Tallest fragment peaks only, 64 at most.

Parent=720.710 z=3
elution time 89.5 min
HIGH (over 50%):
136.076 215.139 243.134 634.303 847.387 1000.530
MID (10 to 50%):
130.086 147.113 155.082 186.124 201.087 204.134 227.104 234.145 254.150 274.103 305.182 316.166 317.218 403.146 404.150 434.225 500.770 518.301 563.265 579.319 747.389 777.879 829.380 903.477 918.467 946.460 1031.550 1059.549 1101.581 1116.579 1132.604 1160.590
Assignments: 130.086 (y(1)-NH3), 147.113 (y(1)), 155.082 (internal PG), 201.087 (internal AE), 215.139 (internal LT), 234.145 (y(2)), 254.150 (internal PGV), 305.182 (y(3)), 434.225 (y(4)), 500.770 (y(10)^2+), 563.265 (y(5)), 634.303 (y(6)), 747.389 (y(7)), 829.380 (b(8)-H2O), 847.387 (b(8)), 903.477 (y(9)), 918.467 (a(9)), 946.460 (b(9)), 1000.530 (y(10)), 1031.550 (a(10)), 1059.549 (b(10)), 1101.581 (y(11)), 1132.604 (a(11)), 1160.590 (b(11))
Proposed peptide: ELVNSPANVLTPGVLAEEASK and a sodium ion in place of a proton (+21.982 Da), position not fixed by the fragments
Match probability: 90%
From protein: Leucine aminopeptidase 1 (KK1_031097, A0A151RXM3); Measured neutral mass: 2159.108 Da

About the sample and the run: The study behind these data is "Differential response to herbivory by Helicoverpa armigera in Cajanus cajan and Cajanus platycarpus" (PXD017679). Sample from Cajanus cajan. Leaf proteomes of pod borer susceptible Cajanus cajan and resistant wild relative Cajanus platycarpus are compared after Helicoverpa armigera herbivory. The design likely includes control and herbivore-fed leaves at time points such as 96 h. Conditions of this sample: material: leaf. The peptides come from proteins digested with trypsin. The data come from Q Exactive HF.